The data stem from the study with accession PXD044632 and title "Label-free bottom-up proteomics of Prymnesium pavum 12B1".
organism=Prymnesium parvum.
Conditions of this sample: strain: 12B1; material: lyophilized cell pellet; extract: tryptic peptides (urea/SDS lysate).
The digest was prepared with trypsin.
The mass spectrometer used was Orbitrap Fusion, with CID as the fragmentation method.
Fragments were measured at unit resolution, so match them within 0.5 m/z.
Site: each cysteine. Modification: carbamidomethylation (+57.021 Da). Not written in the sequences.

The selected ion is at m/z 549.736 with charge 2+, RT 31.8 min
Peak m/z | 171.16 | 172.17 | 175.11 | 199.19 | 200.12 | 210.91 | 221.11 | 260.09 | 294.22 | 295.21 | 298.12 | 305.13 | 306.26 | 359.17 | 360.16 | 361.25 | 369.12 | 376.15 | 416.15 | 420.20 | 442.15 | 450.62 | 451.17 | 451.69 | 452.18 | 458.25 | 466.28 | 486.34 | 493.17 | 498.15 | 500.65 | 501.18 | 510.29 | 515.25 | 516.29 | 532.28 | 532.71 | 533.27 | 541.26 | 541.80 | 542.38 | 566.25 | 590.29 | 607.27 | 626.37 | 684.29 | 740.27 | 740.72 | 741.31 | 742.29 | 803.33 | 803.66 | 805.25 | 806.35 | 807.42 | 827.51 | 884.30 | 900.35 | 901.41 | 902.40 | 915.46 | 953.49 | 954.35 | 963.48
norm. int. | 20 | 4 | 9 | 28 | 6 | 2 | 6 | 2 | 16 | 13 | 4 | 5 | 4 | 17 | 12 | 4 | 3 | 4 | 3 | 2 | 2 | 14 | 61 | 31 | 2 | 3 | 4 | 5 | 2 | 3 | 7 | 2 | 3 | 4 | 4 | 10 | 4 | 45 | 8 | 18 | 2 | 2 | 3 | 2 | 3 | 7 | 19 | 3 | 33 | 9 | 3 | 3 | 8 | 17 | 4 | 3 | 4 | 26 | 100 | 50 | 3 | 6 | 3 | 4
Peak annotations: 171.16 a2, 199.19 b2, 294.22 y2, 359.17 b3, 416.15 b4, 451.17 y8^2, 466.28 y4, 626.37 y5, 740.27 y7, 805.25 b8, 900.35 y8
Likeliest peptide: VVCGGCGDFK 99%
Mods: only the fixed ones | Chemical formula: C45H71N13O15S2 | Calculated mass: 1097.4634 Da | Intensity explained: 29% | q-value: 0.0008 | Protein match: Uncharacterized protein (AB1Y20_014577, A0AB34IEK0) | Taxon: Prymnesium parvum